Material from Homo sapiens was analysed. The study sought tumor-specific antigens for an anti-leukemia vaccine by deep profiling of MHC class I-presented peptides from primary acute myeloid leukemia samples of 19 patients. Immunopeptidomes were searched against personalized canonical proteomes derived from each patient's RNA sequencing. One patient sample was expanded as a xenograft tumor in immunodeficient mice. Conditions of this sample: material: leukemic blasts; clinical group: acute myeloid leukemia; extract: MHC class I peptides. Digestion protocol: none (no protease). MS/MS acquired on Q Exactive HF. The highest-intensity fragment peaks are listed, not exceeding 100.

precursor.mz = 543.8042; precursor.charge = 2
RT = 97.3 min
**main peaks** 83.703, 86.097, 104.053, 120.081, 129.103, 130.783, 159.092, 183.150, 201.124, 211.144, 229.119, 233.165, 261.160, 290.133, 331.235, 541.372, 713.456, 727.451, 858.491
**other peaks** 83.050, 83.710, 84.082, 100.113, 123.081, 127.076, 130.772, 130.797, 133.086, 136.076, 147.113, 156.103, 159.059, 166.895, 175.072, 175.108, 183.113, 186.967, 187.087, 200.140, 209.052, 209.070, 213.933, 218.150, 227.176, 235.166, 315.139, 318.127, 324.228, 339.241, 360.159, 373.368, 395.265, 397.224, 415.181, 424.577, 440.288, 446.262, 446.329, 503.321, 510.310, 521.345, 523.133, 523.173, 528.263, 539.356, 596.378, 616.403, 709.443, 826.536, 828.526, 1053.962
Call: DIMWPIIAK (99%)
Monoisotopic mass: 1085.5943 Da
Precursor error: -0.5 ppm
Share of listed intensity explained: 61%
Cleavages seen: 6 of 8
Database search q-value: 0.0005
From protein: Bifunctional coenzyme A synthase (COASY, Q13057)
Location: 442-450
Protein's organism: Homo sapiens
Stretches of unproven order: D1-I2, P5-I6
Identified fragments: 84.08 is immonium K-NH3, 86.10 is immonium L/I, 104.05 is immonium M, 129.10 is y1-H2O, 147.11 is y1, 159.09 is immonium W, 183.15 is internal PI-CO, 200.14 is y2-H2O, 201.12 is a2, 211.14 is internal PI, 218.15 is y2, 227.18 is internal II, 229.12 is b2, 290.13 is internal MW-CO, 318.13 is internal MW, 324.23 is internal PII, 331.24 is y3, 360.16 is b3, 395.27 is internal PIIA, 397.22 is internal WPI, 415.18 is internal MWP, 510.31 is internal WPII, 528.26 is internal IMWP, 541.37 is y5, 727.45 is y6, 858.49 is y7